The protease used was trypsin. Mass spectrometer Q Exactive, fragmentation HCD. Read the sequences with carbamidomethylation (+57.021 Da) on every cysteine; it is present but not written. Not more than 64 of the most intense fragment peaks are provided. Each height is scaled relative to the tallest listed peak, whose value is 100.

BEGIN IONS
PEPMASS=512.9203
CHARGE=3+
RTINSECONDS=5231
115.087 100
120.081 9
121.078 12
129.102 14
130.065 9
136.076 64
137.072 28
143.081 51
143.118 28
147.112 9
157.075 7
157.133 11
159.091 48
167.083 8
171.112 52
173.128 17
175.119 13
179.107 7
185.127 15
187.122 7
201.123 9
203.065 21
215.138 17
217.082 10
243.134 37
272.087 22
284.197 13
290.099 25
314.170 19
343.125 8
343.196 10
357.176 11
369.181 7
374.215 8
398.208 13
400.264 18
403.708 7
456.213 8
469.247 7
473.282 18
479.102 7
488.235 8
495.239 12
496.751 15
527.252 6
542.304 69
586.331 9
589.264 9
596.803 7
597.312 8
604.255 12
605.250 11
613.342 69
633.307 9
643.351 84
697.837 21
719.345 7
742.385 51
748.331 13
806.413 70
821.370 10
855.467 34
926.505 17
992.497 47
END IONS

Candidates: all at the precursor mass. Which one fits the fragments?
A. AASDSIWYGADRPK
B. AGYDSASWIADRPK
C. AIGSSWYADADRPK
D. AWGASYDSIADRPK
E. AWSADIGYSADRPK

A = AASDSIWYGADRPK. Matches (b and y ions) = 11 for A, 3 for B, 4 for C, 3 for D and 4 for E.

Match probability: 99%
Marked peaks: a2 115.087, y6 643.351, y7 806.413, Y immonium 136.076, b2 143.081, W immonium 159.091, y8 992.497, int(SDS) 290.099, int(SDS-H2O) 272.087, y12(2+) 697.837, int(SD) 203.065, y3 400.264, int(SI-CO) 173.128, y8(2+) 496.751, y1-H2O 129.102, y1 147.112, y5 586.331, int(SI) 201.123, y8-NH3(2+) 488.235, y10(2+) 596.803, y7(2+) 403.708, b6-H2O 527.252